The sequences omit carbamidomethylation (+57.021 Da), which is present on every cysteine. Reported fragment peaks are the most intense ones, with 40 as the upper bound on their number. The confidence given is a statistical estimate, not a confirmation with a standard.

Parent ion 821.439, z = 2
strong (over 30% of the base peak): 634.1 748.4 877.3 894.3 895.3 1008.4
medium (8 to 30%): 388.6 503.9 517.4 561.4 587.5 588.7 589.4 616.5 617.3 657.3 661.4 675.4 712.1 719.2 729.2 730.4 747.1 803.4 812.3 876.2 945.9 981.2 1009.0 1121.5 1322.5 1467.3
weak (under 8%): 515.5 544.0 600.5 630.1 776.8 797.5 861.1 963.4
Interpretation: YGVSNIIFSPEFLR (prob. 0.99)
Modified residues: none | Calculated monoisotopic mass: 1640.8562 Da | Cleavages seen: 6 of 13 | Protein match: UDP-glucose 6-dehydrogenase (C8U37_10235, A0A2T5IQ34) | Precursor neutral mass: 1640.863 Da
Ions assigned: y6 at 748.4; y7 at 895.3; y8 at 1008.4; y9 at 1121.5; y9++ at 561.4; y11 at 1322.5; b6 at 634.1; b7 at 747.1; b8 at 894.3; b9 at 981.2; b5-NH3 at 503.9; b7-H2O at 729.2; b8-H2O at 876.2; b9-H2O at 963.4; a7 at 719.2; y5 or y11++ at 661.4; b8-NH3 or y7-H2O at 877.3; precursor-H2O++ at 812.3

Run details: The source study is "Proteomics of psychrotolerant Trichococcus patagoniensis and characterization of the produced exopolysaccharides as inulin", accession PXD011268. Origin (species): Trichococcus patagoniensis. Conditions of this sample: strain: DSM 18806T; material: cells; treatment: growth at 30 °C; extract: French press lysate, in-gel tryptic digest; fraction: gel slice b. The digesting enzyme was trypsin. Instrument and fragmentation method: LTQ Orbitrap, CID. Fragments were measured at unit resolution, so match them within 0.5 m/z.